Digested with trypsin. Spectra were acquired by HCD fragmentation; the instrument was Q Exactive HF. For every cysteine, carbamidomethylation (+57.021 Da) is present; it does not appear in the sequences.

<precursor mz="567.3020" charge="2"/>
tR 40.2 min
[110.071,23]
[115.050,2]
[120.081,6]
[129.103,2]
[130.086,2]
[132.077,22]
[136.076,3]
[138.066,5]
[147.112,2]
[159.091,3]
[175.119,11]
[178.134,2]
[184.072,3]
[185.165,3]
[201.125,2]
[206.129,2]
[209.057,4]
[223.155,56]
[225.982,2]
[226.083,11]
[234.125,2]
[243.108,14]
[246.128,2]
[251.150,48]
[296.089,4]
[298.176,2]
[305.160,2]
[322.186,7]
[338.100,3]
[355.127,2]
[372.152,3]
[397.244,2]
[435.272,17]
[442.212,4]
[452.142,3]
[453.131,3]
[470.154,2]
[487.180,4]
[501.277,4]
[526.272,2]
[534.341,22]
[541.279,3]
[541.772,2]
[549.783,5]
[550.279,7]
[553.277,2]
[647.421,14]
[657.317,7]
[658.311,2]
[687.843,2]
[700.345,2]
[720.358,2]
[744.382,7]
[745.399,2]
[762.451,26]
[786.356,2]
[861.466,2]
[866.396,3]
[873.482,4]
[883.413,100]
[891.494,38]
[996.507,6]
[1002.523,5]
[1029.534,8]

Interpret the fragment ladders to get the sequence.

In neutral form, the 2+ precursor at m/z 567.3020 has a mass of 1132.589 Da.

With water plus a proton (19.018) as the starting point, the y ladder from the C-terminus reads:
y1 175.119: +156.101 = R
y2 322.186: +147.067 = F
y3 435.272: +113.086 = L/I
y4 534.341: +99.069 = V
y5 647.421: +113.080 = L/I
y6 762.451: +115.030 = D
y7 891.494: +129.043 = E
Subtracting the last y ion from MH+: 242.10 = a gap (could be N + Q, in either order)

b ladder from the N-terminus, baseline proton = 1.007:
b2 243.108: +242.101 = a gap (could be N + Q, in either order)
b3 372.152: +129.044 = E
b4 487.180: +115.028 = D

Putting the steps together: <gap 242.101>EDLVLFR. This is not a full sequence. Each L may be isoleucine.

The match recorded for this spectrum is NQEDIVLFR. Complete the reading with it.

242.101 Da is NQ, whose residues add up to 242.102.
The whole peptide comes to 1132.588 Da, against 1132.589 measured.

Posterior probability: 99%
Assignments: 175.119 = y1+, 322.186 = y2+, 435.272 = y3+, 534.341 = y4+, 647.421 = y5+, 762.451 = y6+, 891.494 = y7+, 243.108 = b2+, 372.152 = b3+, 487.180 = b4+, 305.160 = y2-NH3+, 873.482 = y7-H2O+, 1002.523 = y8-NH3+, 501.277 = y8-H2O++, 226.083 = b2-NH3+, 355.127 = b3-NH3+, 470.154 = b4-NH3+, 120.081 = imm F